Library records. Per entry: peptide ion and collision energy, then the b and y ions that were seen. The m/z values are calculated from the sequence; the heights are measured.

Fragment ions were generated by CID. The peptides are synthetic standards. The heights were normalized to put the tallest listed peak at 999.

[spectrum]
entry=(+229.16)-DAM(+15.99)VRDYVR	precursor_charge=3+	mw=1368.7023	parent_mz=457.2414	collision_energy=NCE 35
      Mass   Relative        ion
   175.119        333         y1
   345.197        500         b1
   416.234        166         b2
   437.251        833         y3
   467.237        500       b6++
   513.263        666       y8++
   548.768        166       b7++
   552.278        500         y4
   598.303        999       b8++

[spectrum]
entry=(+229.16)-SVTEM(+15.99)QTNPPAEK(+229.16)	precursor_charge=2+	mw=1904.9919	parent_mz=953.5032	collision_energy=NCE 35
      Mass   Relative        ion
   376.276         30         y1
   416.271         10         b2
   505.318         10         y2
   517.318         10         b3
   646.361         30         b4
   673.408         30         y4
   770.461        250         y5
   793.396         10         b5
   884.504         40         y6
   921.455        999         b6
   985.552         30         y7
  1022.503         20         b7
  1113.610         10         y8
  1136.546        120         b8
  1260.646         10         y9
  1530.731         10        b12

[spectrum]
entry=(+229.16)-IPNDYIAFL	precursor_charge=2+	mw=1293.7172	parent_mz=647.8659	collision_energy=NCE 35
      Mass   Relative        ion
   279.170        285         y2
   343.254         48         b1
   350.207         95         y3
   463.292         48         y4
   626.355        143         y5
   832.440         95         b5
   945.524        309         b6
   952.477         71         y8
  1016.561        999         b7

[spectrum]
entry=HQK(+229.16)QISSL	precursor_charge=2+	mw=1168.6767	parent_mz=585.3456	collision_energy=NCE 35
      Mass   Relative        ion
   219.134         10         y2
   266.125        140         b2
   306.166         20         y3
   376.224        330       b4++
   419.250        509         y4
   432.766        999       b5++
   452.787        100       y6++
   476.282        559       b6++
   516.816        150       y7++
   519.798        679       b7++
   547.309        230         y5
   623.383        100         b3
   751.441         40         b4
   864.525         20         b5
   904.567        589         y6
  1032.625        150         y7
  1038.589         10         b7

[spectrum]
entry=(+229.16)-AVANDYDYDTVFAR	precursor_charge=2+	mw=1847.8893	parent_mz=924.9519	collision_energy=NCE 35
      Mass   Relative        ion
   301.207        170         b1
   393.224         40         y3
   400.276        240         b2
   471.313        140         b3
   492.293         30         y4
   493.733         10       y8++
   575.264         20       y9++
   585.356        100         b4
   593.341        999         y5
   689.799         20      y11++
   700.383        829         b5
   708.367        100         y6
   725.318         10      y12++
   774.852         60      y13++
   863.446        150         b6
   871.431        979         y7
   978.473        829         b7
   986.458         80         y8
  1141.536         80         b8
  1149.521        579         y9
  1256.563        639         b9
  1264.548         90        y10
  1357.611         60        b10
  1378.591        110        y11
  1449.628        220        y12
  1456.679         70        b11
  1548.697        130        y13
  1603.748         40        b12
  1674.785         70        b13